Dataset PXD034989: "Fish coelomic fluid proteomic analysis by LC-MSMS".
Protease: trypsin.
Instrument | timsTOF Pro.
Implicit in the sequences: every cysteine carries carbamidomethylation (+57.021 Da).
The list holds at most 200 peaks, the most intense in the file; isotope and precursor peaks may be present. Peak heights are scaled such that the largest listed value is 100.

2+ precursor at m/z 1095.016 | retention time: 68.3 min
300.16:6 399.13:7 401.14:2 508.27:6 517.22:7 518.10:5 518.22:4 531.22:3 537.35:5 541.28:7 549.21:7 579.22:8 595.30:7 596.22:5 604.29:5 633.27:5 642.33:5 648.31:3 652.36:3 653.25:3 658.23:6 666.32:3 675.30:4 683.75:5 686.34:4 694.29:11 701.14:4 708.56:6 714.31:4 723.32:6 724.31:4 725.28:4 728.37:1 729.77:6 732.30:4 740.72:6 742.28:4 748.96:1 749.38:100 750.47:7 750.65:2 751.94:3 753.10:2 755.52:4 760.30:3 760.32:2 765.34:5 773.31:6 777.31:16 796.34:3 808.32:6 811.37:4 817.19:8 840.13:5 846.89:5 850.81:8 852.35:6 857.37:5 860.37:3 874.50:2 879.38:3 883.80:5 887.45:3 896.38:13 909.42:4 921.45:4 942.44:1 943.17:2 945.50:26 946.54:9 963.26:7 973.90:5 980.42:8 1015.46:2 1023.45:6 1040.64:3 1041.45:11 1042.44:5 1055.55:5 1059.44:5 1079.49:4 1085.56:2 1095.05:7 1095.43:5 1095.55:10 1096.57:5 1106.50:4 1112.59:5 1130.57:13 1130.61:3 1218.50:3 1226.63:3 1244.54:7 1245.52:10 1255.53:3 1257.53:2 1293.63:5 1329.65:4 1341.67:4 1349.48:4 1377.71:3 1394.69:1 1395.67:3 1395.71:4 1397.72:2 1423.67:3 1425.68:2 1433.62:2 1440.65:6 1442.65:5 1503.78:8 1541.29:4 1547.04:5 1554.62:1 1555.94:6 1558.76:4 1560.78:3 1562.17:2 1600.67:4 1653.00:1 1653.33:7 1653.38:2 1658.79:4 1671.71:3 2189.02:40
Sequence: AEVCATYTYGQPVPGSVDFK
Confidence: 90%
Other possibilities: none in contention
Modified residues: only the fixed ones
Calculated mass: 2188.0147 Da
Bond coverage: 9 of 19
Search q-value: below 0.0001
Residues the ladder does not order: A1-V3, C4-A5, T6-Y7, G10-Q11, P12-V13, P14-G15, V17-K20
Peak labels: 508.27 [y4+]; 595.30 [y5+]; 749.38 [y7+]; 945.50 [y9+]; 1130.57 [y11+]; 1293.63 [y12+]; 1394.69 [y13+]; 1658.79 [y15+]; 300.16 [b3+]; 531.22 [b5+]; 896.38 [b8+]; 1059.44 [b9+]; 1244.54 [b11+]; 1440.65 [b13+]; 1055.55 [y10-H2O+]; 1112.59 [y11-H2O+]; 777.31 [b7-H2O+]; 1041.45 [b9-H2O+]; 2189.02 [precursor+]